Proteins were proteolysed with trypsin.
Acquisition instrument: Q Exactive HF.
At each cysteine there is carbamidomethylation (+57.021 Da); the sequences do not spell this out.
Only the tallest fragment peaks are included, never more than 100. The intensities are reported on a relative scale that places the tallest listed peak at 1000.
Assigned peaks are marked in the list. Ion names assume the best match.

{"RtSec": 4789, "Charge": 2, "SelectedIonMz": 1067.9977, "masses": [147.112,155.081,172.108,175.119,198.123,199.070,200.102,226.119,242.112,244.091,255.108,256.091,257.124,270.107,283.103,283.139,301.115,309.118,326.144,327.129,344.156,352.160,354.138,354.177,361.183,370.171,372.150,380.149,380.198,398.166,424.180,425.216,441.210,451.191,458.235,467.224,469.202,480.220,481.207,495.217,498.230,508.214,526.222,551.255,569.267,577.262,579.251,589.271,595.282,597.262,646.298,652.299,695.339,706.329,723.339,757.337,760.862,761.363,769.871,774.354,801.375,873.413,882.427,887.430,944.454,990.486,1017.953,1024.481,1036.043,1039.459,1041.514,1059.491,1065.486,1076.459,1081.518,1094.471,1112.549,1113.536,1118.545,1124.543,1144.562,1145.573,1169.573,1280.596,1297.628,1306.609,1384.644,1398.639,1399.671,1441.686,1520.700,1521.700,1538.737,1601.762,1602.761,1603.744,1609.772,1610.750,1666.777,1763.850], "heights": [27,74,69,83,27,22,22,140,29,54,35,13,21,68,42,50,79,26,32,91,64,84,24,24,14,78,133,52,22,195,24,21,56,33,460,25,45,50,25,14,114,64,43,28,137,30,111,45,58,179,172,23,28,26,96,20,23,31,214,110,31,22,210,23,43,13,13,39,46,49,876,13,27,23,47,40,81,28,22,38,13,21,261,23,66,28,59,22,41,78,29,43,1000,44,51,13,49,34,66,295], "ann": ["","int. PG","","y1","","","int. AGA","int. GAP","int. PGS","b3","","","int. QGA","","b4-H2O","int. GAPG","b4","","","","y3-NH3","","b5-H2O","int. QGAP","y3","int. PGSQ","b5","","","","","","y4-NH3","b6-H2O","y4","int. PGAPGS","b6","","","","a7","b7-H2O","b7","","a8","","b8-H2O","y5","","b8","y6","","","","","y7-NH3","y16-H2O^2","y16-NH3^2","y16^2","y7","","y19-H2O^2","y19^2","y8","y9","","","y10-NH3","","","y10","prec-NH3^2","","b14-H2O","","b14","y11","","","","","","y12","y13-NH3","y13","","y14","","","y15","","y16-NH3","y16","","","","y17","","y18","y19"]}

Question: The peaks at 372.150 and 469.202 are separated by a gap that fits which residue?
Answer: The match is proline (P): gap 97.052, residue mass 97.053.

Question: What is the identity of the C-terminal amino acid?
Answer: Arginine (R)

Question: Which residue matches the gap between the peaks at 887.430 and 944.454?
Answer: The match is glycine (G): gap 57.024, residue mass 57.021.

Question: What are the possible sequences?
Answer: GDAGAPGAPGSQGAPGLQGMPGER, probability 0.99

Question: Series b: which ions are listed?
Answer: b3, b4, b5, b6, b7, b8 and b14.